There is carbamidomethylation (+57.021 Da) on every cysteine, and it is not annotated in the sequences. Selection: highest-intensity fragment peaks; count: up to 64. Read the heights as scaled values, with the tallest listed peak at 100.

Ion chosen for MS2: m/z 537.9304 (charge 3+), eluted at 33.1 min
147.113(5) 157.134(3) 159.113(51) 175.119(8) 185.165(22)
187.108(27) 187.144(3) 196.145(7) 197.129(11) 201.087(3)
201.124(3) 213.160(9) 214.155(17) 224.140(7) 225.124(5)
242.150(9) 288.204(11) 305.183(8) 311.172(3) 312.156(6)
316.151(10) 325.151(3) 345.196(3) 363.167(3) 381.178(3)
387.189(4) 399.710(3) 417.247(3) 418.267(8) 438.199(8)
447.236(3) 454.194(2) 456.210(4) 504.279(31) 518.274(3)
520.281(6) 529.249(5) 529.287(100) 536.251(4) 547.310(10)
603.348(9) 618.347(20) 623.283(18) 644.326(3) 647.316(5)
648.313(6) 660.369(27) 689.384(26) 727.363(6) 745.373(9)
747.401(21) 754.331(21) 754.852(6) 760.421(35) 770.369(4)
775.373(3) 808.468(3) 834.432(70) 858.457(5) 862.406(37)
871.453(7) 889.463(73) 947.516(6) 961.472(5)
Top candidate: LKSEGETIMSSNMGK (prob. 90%)
Modified residues: none | Formula: C65H114N18O25S2 | Theoretical neutral mass: 1610.7644 Da | Error: +3.1 ppm | Observed mass: 1610.769 Da
Peak assignments:
- y1, 147.113
- y5, 536.251
- y6, 623.283
- y7, 754.331
- b6, 644.326
- b7, 745.373
- b8, 858.457
- y2-NH3, 187.108
- b7-H2O, 727.363
Apparently also in the isolation window: SVEAAAELSAK, charge 2, m/z 538.29; its peaks: y3 305.183, b3 316.151, b4 387.189, y4 418.267, y5 547.310, y6 618.347, y7 689.384, y8 760.421, y9 889.463

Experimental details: This sample is of Cricetulus griseus origin. Experimental condition: strain: CHO-K1GS (non-antibody producing); material: cell pellet; medium: CD FortiCHO with 4 mM L-glutamine; treatment: cycloheximide before harvest; dose: 100 µg/ml for 5 min; time: 96 h (exponential phase). enzyme=trypsin. Mass spectrometer Orbitrap Eclipse, fragmentation HCD.